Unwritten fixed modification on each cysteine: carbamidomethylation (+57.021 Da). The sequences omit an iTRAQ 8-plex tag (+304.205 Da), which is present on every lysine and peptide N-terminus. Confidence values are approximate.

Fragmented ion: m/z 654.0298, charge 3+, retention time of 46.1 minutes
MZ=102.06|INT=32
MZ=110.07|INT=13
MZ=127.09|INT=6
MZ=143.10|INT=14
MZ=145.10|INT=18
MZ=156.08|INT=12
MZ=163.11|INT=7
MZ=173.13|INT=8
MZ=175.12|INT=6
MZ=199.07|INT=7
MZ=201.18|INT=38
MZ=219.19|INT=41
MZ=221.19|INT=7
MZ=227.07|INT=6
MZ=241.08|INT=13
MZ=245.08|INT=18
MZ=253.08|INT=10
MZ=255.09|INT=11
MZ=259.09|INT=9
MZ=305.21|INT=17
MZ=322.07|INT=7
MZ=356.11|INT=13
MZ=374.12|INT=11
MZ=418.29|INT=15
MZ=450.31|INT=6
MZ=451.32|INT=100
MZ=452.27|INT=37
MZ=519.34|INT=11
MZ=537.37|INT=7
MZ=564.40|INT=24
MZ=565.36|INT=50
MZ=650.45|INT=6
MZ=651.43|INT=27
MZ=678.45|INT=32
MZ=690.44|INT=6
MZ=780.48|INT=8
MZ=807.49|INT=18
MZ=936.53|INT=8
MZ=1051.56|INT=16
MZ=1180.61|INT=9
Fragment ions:
y1 451.32
y2 564.40
y3 651.43
y4 780.48
b2 565.36
b3 678.45
b4 807.49
b5 936.53
b6 1051.56
b7 1180.61
a2 537.37
a3 650.45
int. ED-H2O 227.07
int. EE-H2O 241.08
int. ED 245.08
int. EE 259.09
int. EED-H2O 356.11
int. EED 374.12
imm. E 102.06
whole tag 305.21
Rank 1: FLIEEDEESLK
Confidence: high, 98%
PTMs: only the fixed ones; Molecular formula: C74[13C]14H142N18[15N]2O29; Backbone bonds with an ion: 9 of 10; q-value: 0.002; Residues the ladder does not order: F1-L2

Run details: organism=Penaeus vannamei. Conditions of this sample: material: hepatopancreas; treatment: white spot syndrome virus infection; time: 12 h post infection. Proteolytic enzyme: trypsin. Note that the instrument was Q Exactive HF.